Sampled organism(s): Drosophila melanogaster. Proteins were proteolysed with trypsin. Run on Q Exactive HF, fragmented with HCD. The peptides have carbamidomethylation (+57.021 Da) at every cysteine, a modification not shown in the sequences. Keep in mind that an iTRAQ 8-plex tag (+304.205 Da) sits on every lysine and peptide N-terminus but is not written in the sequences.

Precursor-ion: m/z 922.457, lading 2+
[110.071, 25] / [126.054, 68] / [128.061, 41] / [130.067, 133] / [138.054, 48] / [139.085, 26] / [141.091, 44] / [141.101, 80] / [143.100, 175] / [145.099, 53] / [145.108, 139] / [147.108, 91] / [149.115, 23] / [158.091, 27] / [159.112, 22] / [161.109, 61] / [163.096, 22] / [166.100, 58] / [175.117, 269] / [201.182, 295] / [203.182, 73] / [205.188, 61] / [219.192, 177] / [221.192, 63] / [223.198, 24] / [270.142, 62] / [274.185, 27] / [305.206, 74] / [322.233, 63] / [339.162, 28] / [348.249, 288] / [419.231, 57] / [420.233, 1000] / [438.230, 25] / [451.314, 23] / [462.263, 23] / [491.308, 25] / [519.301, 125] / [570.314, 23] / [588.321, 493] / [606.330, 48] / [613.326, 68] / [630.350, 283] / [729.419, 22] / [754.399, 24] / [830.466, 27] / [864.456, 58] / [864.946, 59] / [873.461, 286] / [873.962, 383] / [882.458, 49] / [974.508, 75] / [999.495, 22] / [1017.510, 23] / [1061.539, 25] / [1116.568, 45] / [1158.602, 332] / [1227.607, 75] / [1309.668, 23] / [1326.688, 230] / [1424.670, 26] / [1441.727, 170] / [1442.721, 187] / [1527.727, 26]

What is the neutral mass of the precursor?
1842.899 Da, i.e. (m/z − 1.00728) × 2.

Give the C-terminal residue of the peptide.
R, that is, arginine.

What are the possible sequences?
DVS(+79.97)PSGSTVPATSVR, probability 99%

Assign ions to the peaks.
158.091 y1-NH3 | 175.117 y1 | 270.142 int(PAT) | 274.185 y2 | 420.233 b1 | 462.263 y4 | 491.308 a2 | 519.301 b2 | 588.321 b3-H3PO4 | 613.326 y6-NH3 | 630.350 y6 | 729.419 y7 | 830.466 y8 | 873.461 precursor-H3PO4(2+) | 873.962 precursor-H3PO4(2+) iso1 | 974.508 y10 | 1017.510 b8-H3PO4 | 1061.539 y11 | 1116.568 b9-H3PO4 | 1158.602 y12 | 1326.688 y14-H3PO4 | 1424.670 y14

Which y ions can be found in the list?
y1, y2, y4, y6, y7, y8, y10, y11, y12 and y14.

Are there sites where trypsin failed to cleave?
Count: 0.